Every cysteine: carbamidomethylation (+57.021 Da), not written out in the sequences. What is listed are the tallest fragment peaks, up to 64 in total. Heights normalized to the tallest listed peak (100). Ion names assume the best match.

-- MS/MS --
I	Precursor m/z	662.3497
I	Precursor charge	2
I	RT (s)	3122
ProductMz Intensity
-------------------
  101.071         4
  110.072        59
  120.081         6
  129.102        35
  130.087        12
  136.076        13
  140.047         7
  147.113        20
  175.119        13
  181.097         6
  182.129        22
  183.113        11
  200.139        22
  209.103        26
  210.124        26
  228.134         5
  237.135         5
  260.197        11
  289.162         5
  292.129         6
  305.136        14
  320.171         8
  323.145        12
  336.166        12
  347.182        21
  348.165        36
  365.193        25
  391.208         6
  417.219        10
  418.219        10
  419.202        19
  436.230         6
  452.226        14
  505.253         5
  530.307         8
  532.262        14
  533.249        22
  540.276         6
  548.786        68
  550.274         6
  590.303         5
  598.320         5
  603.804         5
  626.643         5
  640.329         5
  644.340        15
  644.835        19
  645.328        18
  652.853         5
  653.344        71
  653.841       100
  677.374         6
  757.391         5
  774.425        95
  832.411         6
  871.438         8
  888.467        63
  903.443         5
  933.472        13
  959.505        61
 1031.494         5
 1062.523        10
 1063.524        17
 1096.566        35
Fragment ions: 175.119 y1 +R; 289.162 y2 +N; 417.219 y3 +Q; 530.307 y4 +L; 677.374 y5 +F; 774.425 y6 +P; 888.467 y7 +N; 959.505 y8 +A; 1096.566 y9 +H; 548.786 y9^2+; 598.320 y10^2+ +V; 228.134 b2 +QV; 365.193 b3 +H; 436.230 b4 +A; 550.274 b5 +N; 871.438 y7-17; 540.276 y9-17^2+; 210.124 b2-18; 347.182 b3-18; 348.165 b3-17; 418.219 b4-18; 419.202 b4-17; 532.262 b5-18; 533.249 b5-17; 101.071 a1; 200.139 a2; 653.344 precursor-18^2+; 653.841 precursor-17^2+; 209.103 internal-HA; 237.135 internal-VH; 323.145 internal-HAN; 110.072 imm(H); 120.081 imm(F)
Proposed peptide: QVHANPFLQNR
Estimated confidence: 0.99
Chemical formula: C58H90N20O16
Calculated mass: 1322.6844 Da
Precursor error: +0.4 ppm
Cleavages seen: 10 of 10
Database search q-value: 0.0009
Protein: Vitellogenin (NEMVEDRAFT_v1g205229, A7S177)
Location: 1440-1450
Taxon: Nematostella vectensis
Cleavage: one end was not made by the enzyme
Order not fixed by the main ion series: none

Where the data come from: In terms of species, the sample is from Nematostella vectensis. Protease: trypsin. Instrument = Q Exactive; fragmentation = HCD.